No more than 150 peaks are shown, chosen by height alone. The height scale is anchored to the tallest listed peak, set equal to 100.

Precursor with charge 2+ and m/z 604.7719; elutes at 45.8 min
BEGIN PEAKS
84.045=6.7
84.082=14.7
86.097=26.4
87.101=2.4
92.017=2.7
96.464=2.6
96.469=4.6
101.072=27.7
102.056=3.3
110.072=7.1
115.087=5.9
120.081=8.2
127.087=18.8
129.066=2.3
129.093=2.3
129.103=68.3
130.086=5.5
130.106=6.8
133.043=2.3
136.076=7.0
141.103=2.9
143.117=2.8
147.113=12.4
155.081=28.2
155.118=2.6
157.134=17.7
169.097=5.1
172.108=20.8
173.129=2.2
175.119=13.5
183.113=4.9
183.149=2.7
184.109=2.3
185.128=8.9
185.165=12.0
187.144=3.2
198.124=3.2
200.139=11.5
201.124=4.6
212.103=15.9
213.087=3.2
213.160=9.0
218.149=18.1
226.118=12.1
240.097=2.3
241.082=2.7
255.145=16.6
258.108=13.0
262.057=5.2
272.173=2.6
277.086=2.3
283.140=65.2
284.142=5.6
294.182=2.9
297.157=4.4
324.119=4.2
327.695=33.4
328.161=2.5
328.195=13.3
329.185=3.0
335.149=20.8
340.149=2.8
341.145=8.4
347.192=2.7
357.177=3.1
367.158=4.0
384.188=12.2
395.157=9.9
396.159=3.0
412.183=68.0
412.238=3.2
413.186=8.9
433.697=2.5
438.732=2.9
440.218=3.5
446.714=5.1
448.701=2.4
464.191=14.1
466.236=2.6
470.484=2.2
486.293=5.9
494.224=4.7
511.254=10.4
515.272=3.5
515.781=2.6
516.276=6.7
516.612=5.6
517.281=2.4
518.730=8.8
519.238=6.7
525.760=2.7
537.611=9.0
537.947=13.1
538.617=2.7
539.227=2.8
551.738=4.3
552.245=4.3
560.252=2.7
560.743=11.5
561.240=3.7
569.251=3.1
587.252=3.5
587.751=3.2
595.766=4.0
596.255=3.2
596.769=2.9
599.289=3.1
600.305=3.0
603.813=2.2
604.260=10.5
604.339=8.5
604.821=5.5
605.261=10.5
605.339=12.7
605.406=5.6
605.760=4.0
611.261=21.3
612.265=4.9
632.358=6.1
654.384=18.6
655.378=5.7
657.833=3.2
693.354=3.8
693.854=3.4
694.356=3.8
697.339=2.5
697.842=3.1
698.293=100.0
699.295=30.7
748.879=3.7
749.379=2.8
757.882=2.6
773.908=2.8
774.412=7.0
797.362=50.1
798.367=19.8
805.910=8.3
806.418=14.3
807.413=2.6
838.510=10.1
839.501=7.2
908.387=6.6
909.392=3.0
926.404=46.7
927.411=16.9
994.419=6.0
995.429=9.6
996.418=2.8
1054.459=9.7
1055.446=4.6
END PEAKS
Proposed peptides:
  (+26)-AGQEVSFEC(cam)R	85%
Modifications: an acetaldehyde adduct on the N-terminus and carbamidomethylation on C9; Monoisotopic mass: 1207.5292 Da; Intensity explained: 48%; Cleavages seen: 8 of 9; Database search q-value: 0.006; Source protein: Basement membrane-specific heparan sulfate proteoglycan core protein (WBGene00099475, A0A8R1YA67); Protein positions: 813-822; Species: Pristionchus pacificus; Observed mass: 1207.529 Da; Order not fixed by the main ion series: A1-G2
Labelled peaks: 175.119 y1; 335.149 y2; 464.191 y3; 611.261 y4; 698.293 y5; 797.362 y6; 926.404 y7; 1054.459 y8; 155.081 b2; 283.140 b3; 412.183 b4; 511.254 b5; 908.387 y7-H2O; 518.730 y8-H2O^2; 395.157 b4-NH3; 494.224 b5-NH3; 127.087 a2; 255.145 a3; 384.188 a4; 595.766 prec-H2O^2; 596.255 prec-NH3^2; 240.097 internal QE-H2O; 258.108 internal QE; 357.177 internal QEV; 84.045 imm E-H2O; 101.072 imm Q; 102.056 imm E; 120.081 imm F; 133.043 imm C(cam); 284.142 b3 13C; 396.159 b4-NH3 13C; 413.186 b4 13C; 612.265 y4 13C; 699.295 y5 13C; 798.367 y6 13C; 909.392 y7-H2O 13C; 927.411 y7 13C

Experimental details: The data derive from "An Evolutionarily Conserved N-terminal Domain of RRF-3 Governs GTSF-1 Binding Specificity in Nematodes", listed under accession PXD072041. The study's record names Caenorhabditis briggsae and Pristionchus pacificus. The study tests whether the nematode GTSF-1 binds the RNA-dependent RNA polymerase RRF-3, rather than PIWI, across nematode species, and maps the binding domain. Immunoprecipitation with mass spectrometry of GTSF-1 from gravid adult lysates of C. briggsae and P. pacificus was compared with rabbit IgG control pull-downs or gtsf-1 deletion animals, with 4 biological replicates. Sample conditions: material: whole animals (gravid adults); genotype: wild type; treatment: IgG control (rabbit IgG); time: adult; extract: immunoprecipitation. enzyme=trypsin. These are HCD spectra acquired on Q Exactive Plus.